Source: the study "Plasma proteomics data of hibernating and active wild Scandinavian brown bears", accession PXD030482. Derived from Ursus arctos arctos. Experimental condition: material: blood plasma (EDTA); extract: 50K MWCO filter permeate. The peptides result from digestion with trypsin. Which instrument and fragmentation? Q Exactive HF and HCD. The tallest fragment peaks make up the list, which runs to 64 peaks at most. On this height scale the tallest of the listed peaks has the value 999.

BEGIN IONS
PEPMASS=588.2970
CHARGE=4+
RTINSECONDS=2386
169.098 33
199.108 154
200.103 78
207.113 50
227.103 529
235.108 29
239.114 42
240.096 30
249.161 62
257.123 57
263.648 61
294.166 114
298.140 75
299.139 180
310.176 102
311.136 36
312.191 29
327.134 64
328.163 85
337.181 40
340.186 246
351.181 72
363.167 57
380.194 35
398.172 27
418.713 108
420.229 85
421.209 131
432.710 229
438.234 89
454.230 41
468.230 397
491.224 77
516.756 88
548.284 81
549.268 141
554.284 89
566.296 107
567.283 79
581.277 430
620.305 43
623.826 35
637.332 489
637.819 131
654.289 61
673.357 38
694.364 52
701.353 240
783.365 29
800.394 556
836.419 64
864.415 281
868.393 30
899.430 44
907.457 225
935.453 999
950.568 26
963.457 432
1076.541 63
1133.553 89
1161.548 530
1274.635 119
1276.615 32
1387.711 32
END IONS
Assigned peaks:
- y2 +YK, 310.18
- y3 +Q, 438.23
- y4 +Q, 566.30
- y5 +A, 637.33
- y6 +Y, 800.39
- y7 +Y, 963.46
- y8 +L, 1076.54
- b2 +RH, 294.17
- b4 +PY, 554.28
- b5 +F, 701.35
- b5²⁺, 351.18
- b6 +Y, 864.42
- b6²⁺, 432.71
- b7 +A, 935.45
- b7²⁺, 468.23
- b8²⁺ +P, 516.76
- b9 +E, 1161.55
- b9²⁺, 581.28
- b10 +L, 1274.64
- b10²⁺, 637.82
- b11 +L, 1387.71
- b11²⁺, 694.36
- y3-NH3, 421.21
- y4-H2O, 548.28
- y4-NH3, 549.27
- y5-NH3, 620.31
- y6-NH3, 783.37
- a5, 673.36
- a6, 836.42
- a7, 907.46
- a9, 1133.55
- int. AP, 169.10
- int. PE-CO, 199.11
- int. AQ, 200.10
- int. YA-CO, 207.11
- int. PE, 227.10
- int. YA, 235.11
- int. QQ, 257.12
- int. APE, 298.14
- int. YY-CO, 299.14
- int. YY, 327.13
- int. AQQ, 328.16
- int. PEL, 340.19
- int. YAQ, 363.17
- int. YYA, 398.17
- int. YAQQ, 491.22
Top hit: RHPYFYAPELLYYAQQYK (high)
PTMs: none; Chemical formula: C115H156N26O28; Theoretical neutral mass: 2349.1582 Da; Precursor error: +0.3 ppm; Bond coverage: 14 of 17; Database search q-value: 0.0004; Neutral mass: 2349.159 Da; Stretches of unproven order: R1-H2, P3-Y4, Y17-K18